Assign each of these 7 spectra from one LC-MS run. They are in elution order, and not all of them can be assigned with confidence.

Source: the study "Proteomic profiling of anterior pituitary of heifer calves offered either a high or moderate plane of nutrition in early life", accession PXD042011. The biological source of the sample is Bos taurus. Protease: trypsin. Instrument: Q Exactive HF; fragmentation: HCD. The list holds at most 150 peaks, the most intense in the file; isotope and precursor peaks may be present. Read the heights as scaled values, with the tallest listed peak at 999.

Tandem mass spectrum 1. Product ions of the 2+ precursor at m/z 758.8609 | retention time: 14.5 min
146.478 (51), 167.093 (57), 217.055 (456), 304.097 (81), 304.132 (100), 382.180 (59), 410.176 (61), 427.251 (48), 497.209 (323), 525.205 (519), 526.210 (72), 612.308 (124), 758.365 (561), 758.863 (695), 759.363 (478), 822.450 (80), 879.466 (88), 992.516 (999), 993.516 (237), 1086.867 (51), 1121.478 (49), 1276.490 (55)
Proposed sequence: DGASGHP[Oxidation]GPIGP[Oxidation]P[Oxidation]GPR
Posterior probability: 20%
Runners-up: DGASGHP[Oxidation]GPIGPP[Oxidation]GP[Oxidation]R, probability 20%
Too few site-determining ions to place the modification firmly.
Observed mass: 1515.707 Da
Peak identities (first sequence):
* 612.308 = y6
* 822.450 = y8
* 879.466 = y9
* 992.516 = y10
* 525.205 = b6
* 497.209 = a6
* 758.863 = precursor^2
* 526.210 = b6+i
* 759.363 = precursor^2+i
* 993.516 = y10+i

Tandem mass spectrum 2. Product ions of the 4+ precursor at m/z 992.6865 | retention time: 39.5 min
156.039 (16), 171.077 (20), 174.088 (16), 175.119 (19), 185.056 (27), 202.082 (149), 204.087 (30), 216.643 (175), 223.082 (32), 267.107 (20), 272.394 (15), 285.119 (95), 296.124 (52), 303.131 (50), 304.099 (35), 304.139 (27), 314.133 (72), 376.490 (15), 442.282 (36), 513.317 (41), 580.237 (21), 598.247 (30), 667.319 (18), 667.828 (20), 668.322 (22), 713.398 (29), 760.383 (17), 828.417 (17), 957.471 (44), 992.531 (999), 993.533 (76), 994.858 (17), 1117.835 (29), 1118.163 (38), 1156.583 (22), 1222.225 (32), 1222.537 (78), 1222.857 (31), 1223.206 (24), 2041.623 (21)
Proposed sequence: NSTPSEPGSGRGPPQEEEEEEEEEEAAKEDAEAPGLR selected as M+1
Posterior probability: 90%
Intensity explained: 27%
Species: Bos taurus
Observed mass: 3966.717 Da (M+1 peak)
Stretches of unproven order: N1-S2, P4-E6, P7-A26, A27-K28, A31-E32, P34-L36
Peak identities:
* 175.119 = y1
* 442.282 = y4
* 513.317 = y5
* 713.398 = y7
* 828.417 = y8
* 957.471 = y9
* 1156.583 = y11
* 1117.835 = y31^3
* 1222.225 = y34^3
* 202.082 = b2
* 303.131 = b3
* 185.056 = b2-NH3
* 285.119 = b3-H2O
* 598.247 = b6-H2O
* 174.088 = a2
* 1118.163 = y31^3+i

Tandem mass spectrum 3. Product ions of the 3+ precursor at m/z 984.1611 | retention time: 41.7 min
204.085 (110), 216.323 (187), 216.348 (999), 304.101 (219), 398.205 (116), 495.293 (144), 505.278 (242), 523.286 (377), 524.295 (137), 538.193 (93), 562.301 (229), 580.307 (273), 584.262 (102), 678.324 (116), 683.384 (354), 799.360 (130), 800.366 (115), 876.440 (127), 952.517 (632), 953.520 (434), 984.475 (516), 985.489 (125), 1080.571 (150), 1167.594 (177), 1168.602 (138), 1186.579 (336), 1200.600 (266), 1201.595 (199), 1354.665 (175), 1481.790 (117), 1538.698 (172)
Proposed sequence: GPTGPIGPP[Oxidation]GPAGQPGDKGESGAP[Oxidation]GVP[Oxidation]GIAGPR
Posterior probability: 25%
Runners-up: GPTGPIGPPGPAGQP[Oxidation]GDKGESGAP[Oxidation]GVP[Oxidation]GIAGPR, probability 5%
Too few site-determining ions to place the modification firmly.
Observed mass: 2949.461 Da
Peak identities (first sequence):
* 683.384 = y7
* 952.517 = y10
* 1080.571 = y12
* 1167.594 = y13
* 1481.790 = y16
* 523.286 = b6
* 580.307 = b7
* 1200.600 = b14
* 1354.665 = b16
* 505.278 = b6-H2O
* 562.301 = b7-H2O
* 495.293 = a6
* 398.205 = int PGDK
* 584.262 = int PGDKGE
* 524.295 = b6+i
* 953.520 = y10+i
* 1168.602 = y13+i
* 1201.595 = b14+i

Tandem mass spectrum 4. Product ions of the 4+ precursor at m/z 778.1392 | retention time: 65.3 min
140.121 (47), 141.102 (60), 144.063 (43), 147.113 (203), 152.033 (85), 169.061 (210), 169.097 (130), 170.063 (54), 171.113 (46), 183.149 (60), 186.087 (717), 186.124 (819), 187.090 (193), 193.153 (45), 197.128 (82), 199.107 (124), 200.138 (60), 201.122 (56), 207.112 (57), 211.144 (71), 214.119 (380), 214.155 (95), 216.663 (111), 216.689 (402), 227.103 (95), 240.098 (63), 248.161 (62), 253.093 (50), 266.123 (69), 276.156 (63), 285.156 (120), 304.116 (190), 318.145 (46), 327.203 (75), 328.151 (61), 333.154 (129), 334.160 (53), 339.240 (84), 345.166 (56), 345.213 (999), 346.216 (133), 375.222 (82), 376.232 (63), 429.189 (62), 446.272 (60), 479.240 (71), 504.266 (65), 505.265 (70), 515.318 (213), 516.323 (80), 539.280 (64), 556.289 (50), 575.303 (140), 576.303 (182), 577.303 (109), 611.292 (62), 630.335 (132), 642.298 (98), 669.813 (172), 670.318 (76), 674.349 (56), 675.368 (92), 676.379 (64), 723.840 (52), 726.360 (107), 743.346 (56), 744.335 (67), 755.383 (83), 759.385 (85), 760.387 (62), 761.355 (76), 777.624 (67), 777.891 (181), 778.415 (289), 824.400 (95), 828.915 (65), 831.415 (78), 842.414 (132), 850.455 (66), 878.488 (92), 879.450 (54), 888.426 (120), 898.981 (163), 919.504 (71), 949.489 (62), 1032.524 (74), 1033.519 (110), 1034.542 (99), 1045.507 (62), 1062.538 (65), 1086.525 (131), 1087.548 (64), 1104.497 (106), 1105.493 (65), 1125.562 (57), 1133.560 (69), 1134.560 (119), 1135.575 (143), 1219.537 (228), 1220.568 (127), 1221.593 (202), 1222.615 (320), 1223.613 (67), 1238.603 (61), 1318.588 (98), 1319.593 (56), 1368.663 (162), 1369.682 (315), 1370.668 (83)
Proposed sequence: NVAGHYISPFHDIPLKVDSEEEN[Deamidated]GIPTK selected as M+2
Posterior probability: 90%
Intensity explained: 40%
Species: Bos taurus
Observed mass: 3108.528 Da (M+2 peak)
Stretches of unproven order: N1-V2, G4-H5, P9-F10, H11-D12, P14-L15, S19-E20, G24-I25
Peak identities:
* 147.113 = y1
* 248.161 = y2
* 345.213 = y3
* 515.318 = y5
* 630.335 = y6
* 759.385 = y7
* 888.426 = y8
* 1104.497 = y10
* 1219.537 = y11
* 1318.588 = y12
* 723.840 = y13^2
* 828.915 = y15^2
* 1133.560 = y20^2
* 214.119 = b2
* 285.156 = b3
* 479.240 = b5
* 642.298 = b6
* 755.383 = b7
* 842.414 = b8
* 1086.525 = b10
* 669.813 = b12^2
* 726.360 = b13^2
* 831.415 = b15^2
* 327.203 = y3-H2O
* 824.400 = b8-H2O
* 186.124 = a2
* 266.123 = int AGH
* 339.240 = int PLK
* 429.189 = int AGHY
* 346.216 = y3+i
* 516.323 = y5+i
* 670.318 = b12^2+i
* 760.387 = y7+i
* 1105.493 = y10+i
* 1319.593 = y12+i

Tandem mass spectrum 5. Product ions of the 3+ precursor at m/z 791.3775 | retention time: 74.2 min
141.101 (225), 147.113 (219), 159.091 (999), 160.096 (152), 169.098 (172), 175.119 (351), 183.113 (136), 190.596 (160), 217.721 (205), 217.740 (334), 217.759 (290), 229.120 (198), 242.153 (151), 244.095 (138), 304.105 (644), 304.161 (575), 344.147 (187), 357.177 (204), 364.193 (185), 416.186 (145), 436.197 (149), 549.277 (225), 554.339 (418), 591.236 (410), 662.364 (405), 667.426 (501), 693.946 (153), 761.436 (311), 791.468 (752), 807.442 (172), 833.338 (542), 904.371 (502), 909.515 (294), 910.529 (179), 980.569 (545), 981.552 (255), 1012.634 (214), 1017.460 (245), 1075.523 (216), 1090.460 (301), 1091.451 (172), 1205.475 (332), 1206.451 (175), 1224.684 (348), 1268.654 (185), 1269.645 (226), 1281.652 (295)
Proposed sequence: RGGGLLIGGQAWDWANQGDDER selected as M+1
Posterior probability: 99%
Intensity explained: 44%
Species: Bos taurus
Observed mass: 2371.111 Da (M+1 peak)
Stretches of unproven order: R1-L6, G8-Q10, N16-Q17, G18-D20
Peak identities:
* 175.119 = y1
* 304.161 = y2
* 591.236 = y5
* 833.338 = y7
* 904.371 = y8
* 1090.460 = y9
* 1205.475 = y10
* 554.339 = b6
* 667.426 = b7
* 909.515 = b10
* 980.569 = b11
* 1281.652 = b13
* 159.091 = immonium W
* 160.096 = immonium W+i

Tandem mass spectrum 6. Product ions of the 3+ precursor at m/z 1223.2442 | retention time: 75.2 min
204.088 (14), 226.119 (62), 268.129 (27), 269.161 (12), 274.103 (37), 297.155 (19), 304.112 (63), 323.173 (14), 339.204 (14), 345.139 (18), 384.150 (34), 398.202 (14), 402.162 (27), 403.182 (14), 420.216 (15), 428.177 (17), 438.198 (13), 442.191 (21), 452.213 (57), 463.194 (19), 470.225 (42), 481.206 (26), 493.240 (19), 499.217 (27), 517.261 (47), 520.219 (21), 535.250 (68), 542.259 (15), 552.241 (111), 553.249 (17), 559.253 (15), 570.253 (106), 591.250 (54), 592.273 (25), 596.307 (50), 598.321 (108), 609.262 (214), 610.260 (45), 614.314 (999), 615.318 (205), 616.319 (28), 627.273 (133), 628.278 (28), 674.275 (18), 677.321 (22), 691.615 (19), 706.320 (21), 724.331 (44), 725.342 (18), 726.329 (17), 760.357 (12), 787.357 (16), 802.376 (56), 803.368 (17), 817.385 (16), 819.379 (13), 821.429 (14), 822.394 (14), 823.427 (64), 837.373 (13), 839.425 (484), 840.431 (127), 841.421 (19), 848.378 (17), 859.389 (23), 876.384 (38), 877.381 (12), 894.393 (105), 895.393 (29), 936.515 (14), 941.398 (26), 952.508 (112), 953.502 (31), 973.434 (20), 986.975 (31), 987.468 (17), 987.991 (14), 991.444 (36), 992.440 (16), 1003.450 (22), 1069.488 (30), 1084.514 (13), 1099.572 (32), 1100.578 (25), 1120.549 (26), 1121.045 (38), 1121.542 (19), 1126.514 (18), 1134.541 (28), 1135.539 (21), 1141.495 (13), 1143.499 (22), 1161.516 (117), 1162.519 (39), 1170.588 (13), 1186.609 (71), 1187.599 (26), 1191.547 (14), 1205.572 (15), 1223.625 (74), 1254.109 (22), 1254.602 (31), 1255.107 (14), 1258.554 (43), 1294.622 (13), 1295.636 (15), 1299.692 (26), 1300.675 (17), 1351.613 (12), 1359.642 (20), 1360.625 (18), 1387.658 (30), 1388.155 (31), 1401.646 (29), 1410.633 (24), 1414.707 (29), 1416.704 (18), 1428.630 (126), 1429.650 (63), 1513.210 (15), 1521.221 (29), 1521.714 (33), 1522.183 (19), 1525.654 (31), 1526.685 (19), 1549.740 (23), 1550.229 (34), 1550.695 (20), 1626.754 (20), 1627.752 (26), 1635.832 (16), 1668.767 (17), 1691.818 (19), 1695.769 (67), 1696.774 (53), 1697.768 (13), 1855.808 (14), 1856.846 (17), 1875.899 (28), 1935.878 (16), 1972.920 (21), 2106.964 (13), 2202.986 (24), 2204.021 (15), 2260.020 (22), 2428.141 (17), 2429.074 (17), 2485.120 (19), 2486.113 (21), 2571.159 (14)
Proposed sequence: TGDAGPAGPPGPPGPPGPPGPPSGGYDLS[Phospho]FLPQPPQEK
Posterior probability: 40%
Runners-up: TGDAGPAGPPGPPGPPGPPGPPSGGY[Phospho]DLSFLPQPPQEK, probability 5%
Too few site-determining ions to place the modification firmly.
Observed mass: 3666.711 Da
Peak identities (first sequence):
* 598.321 = y5
* 823.427 = y7
* 936.515 = y8
* 1521.221 = y30^2
* 1549.740 = y31^2
* 274.103 = b3
* 345.139 = b4
* 402.162 = b5
* 499.217 = b6
* 570.253 = b7
* 627.273 = b8
* 724.331 = b9
* 384.150 = b5-H2O
* 481.206 = b6-H2O
* 552.241 = b7-H2O
* 609.262 = b8-H2O
* 706.320 = b9-H2O
* 803.368 = b10-H2O
* 542.259 = a7
* 226.119 = int AGP
* 297.155 = int AGPA
* 323.173 = int PQP
* 339.204 = int LPQ
* 452.213 = int PPQE
* 493.240 = int PGPPSG
* 559.253 = int PPSGGY
* 677.321 = int PQPPQE
* 553.249 = b7-H2O+i
* 610.260 = b8-H2O+i
* 628.278 = b8+i
* 1521.714 = y30^2+i
* 1550.229 = y31^2+i

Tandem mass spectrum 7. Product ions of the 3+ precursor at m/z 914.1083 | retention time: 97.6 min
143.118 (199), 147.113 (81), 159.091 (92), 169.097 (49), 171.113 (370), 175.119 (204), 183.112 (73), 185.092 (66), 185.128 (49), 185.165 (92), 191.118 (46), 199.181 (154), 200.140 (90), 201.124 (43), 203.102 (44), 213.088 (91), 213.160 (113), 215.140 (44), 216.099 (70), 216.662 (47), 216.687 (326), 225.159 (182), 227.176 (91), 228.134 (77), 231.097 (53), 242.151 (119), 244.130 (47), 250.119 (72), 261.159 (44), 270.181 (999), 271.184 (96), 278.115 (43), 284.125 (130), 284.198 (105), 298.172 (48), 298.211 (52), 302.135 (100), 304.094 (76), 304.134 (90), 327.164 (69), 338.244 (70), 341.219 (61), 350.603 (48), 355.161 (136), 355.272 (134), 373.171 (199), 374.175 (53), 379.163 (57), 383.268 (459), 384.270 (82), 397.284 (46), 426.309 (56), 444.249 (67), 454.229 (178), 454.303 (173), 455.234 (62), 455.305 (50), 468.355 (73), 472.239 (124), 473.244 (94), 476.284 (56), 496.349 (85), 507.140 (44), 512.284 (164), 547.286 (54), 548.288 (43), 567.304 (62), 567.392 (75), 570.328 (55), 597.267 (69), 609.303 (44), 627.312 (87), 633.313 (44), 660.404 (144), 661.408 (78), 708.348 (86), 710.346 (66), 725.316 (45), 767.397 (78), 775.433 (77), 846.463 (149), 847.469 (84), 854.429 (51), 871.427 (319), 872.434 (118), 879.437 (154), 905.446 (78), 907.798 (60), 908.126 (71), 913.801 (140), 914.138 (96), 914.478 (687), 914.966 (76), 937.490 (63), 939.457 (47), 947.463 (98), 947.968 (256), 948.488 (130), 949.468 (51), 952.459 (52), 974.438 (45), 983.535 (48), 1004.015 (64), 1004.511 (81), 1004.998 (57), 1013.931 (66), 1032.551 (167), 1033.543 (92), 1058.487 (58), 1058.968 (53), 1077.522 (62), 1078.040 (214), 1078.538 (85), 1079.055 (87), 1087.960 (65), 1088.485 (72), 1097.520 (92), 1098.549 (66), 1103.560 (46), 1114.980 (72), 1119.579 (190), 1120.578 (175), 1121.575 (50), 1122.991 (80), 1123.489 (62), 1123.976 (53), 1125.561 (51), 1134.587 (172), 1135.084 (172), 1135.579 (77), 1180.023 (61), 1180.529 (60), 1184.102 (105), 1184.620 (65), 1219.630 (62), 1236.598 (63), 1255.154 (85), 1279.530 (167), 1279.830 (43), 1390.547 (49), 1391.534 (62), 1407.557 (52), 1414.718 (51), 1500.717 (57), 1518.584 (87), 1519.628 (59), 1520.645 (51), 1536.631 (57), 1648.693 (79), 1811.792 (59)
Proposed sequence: GLVLIAFSQYLQQC[Glutathione]PFDEHVK
Posterior probability: 90%
Mass error: -0.2 ppm
Intensity explained: 28%
Species: Bos taurus
Observed mass: 2739.303 Da
Stretches of unproven order: G1-L2, S8-Q9, L11-Q12, P15-F16, E18-V20
Peak identities:
* 147.113 = y1
* 512.284 = y4
* 627.312 = y5
* 871.427 = y7
* 1279.530 = y8
* 1407.557 = y9
* 1648.693 = y11
* 1811.792 = y12
* 1013.931 = y14^2
* 1122.991 = y16^2
* 171.113 = b2
* 270.181 = b3
* 383.268 = b4
* 496.349 = b5
* 567.392 = b6
* 609.303 = y5-H2O
* 1390.547 = y9-NH3
* 1518.584 = y10-NH3
* 143.118 = a2
* 355.272 = a4
* 468.355 = a5
* 298.211 = int LIA
* 379.163 = int SQY
* 397.284 = int VLIA
* 271.184 = b3+i
* 384.270 = b4+i
* 872.434 = y7+i
* 1123.489 = y16^2+i